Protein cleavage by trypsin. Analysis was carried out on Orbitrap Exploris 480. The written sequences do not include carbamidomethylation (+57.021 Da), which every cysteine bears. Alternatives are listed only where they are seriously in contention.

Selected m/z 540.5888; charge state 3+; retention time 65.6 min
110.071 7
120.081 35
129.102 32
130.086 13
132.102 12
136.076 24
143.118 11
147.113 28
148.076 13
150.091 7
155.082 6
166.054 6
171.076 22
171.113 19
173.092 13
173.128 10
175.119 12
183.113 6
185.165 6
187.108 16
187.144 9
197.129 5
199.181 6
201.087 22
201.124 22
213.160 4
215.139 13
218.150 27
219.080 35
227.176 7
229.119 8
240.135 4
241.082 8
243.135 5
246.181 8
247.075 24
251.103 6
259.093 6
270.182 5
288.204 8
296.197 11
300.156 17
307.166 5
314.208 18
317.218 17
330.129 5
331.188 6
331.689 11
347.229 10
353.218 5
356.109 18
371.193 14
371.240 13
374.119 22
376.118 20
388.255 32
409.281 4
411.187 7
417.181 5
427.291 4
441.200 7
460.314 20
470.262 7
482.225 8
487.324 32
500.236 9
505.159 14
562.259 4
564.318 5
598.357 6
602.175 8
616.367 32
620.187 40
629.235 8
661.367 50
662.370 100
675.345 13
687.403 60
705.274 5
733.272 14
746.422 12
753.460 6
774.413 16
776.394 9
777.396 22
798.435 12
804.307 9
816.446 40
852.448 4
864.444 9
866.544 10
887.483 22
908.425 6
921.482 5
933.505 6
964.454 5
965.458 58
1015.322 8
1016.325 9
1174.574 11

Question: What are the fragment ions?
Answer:
147.113	y1+ +K
218.150	y2+ +A
317.218	y3+ +V
388.255	y4+ +A
487.324	y5+ +V
616.367	y6+ +E
687.403	y7+ +A
816.446	y8+ +E
887.483	y9+ +A
247.075	b2+ +DM
376.118	b3+ +E
505.159	b4+ +E
620.187	b5+ +D
733.272	b6+ +I
804.307	b7+ +A
129.102	y1-H2O+
130.086	y1-NH3+
201.124	y2-NH3+
598.357	y6-H2O+
798.435	y8-H2O+
602.175	b5-H2O+
219.080	a2+
705.274	a6+
270.182	internal VAV
300.156	internal DIA
330.129	internal EAE
356.109	internal EED-H2O
371.193	internal AEVA
374.119	internal EED

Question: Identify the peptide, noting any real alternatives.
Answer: DMEEDIAEAEVAVAK (almost certain)
Likely interfering peptide: LGMDPFELR/2 at m/z 539.27, with b2+ 171.113, y1+ 175.119, y2+ 288.204, b4+ 417.181, y4+ 564.318, y5+ 661.367, y6+ 776.394, y8+ 964.454